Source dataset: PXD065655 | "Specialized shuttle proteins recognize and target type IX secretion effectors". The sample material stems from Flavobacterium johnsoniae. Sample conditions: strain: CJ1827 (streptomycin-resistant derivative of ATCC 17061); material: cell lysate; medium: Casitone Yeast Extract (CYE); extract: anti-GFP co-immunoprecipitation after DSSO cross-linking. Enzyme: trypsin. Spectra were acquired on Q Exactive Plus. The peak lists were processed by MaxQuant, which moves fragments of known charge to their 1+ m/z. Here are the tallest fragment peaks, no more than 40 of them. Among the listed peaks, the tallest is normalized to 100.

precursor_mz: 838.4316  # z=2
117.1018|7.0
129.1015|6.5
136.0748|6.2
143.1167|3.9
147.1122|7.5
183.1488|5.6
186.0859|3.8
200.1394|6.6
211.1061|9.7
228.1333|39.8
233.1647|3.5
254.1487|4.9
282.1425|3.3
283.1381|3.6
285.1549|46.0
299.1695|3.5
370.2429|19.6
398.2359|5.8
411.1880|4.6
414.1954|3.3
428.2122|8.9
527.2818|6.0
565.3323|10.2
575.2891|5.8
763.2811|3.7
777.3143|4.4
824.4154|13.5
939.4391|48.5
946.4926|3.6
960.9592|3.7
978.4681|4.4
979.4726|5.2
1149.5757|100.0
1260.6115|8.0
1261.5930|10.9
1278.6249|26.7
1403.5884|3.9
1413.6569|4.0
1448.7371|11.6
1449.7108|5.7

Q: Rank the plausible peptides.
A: VQGIEPIN(+0.98)GSDAYAIK (near certain)

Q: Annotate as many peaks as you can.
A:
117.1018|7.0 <none>
129.1015|6.5 <y1-H2O>
136.0748|6.2 <imm(Y)>
143.1167|3.9 <none>
147.1122|7.5 <y1>
183.1488|5.6 <none>
186.0859|3.8 <int. QG>
200.1394|6.6 <a2>
211.1061|9.7 <b2-NH3>
228.1333|39.8 <b2>
233.1647|3.5 <none>
254.1487|4.9 <none>
282.1425|3.3 <none>
283.1381|3.6 <none>
285.1549|46.0 <b3>
299.1695|3.5 <int. QGI>
370.2429|19.6 <a4>
398.2359|5.8 <b4>
411.1880|4.6 <none>
414.1954|3.3 <none>
428.2122|8.9 <int. QGIE>
527.2818|6.0 <b5>
565.3323|10.2 <y5>
575.2891|5.8 <y11 2+>
763.2811|3.7 <none>
777.3143|4.4 <none>
824.4154|13.5 <y8>
939.4391|48.5 <y9>
946.4926|3.6 <none>
960.9592|3.7 <none>
978.4681|4.4 <none>
979.4726|5.2 <b10-NH3>
1149.5757|100.0 <y11>
1260.6115|8.0 <y12-H2O>
1261.5930|10.9 <y12-NH3>
1278.6249|26.7 <y12>
1403.5884|3.9 <none>
1413.6569|4.0 <none>
1448.7371|11.6 <y14>
1449.7108|5.7 <none>

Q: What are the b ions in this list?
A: b2, b3, b4 and b5.

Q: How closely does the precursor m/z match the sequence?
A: Compared with the calculated m/z (838.4305), the error amounts to +1.3 ppm.